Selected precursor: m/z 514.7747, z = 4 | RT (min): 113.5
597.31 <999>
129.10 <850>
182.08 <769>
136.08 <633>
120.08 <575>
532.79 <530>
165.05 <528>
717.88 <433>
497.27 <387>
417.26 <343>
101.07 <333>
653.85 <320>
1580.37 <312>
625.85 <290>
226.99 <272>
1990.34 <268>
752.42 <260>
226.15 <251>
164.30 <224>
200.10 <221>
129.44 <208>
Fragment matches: 101.07 (Imm-Q) | 129.10 (b2++) | 136.08 (Imm-Y) | 182.08 (y1) | 200.10 (internal QA) | 497.27 (b8++) | 532.79 (b9++) | 597.31 (b10++) | 653.85 (b11++) | 717.88 (b12++)
Top hit: KKVHEEEIAELQAQIQY
Confidence in the match: 90%
Close rivals: -
Chemical formula: C91H146N24O30; Theoretical neutral mass: 2055.0637 Da; Error: +2.9 ppm; Share of listed intensity explained: 61%; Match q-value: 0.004; Source protein: Neurofilament light polypeptide (NEFL, P07196)

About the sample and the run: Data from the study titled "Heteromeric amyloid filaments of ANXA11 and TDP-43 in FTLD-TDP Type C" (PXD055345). Organism: Homo sapiens. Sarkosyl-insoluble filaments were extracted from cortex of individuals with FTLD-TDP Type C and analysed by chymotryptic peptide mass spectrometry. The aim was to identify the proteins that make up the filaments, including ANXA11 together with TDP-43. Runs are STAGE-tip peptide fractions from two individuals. The sample: material: prefrontal cortex, sarkosyl-insoluble filament extract; clinical group: FTLD-TDP type C; extract: sarkosyl-insoluble, chymotrypsin digest; fraction: 3. The proteins underwent chymotrypsin digestion. Mass spectrometer Q Exactive Plus, fragmentation HCD.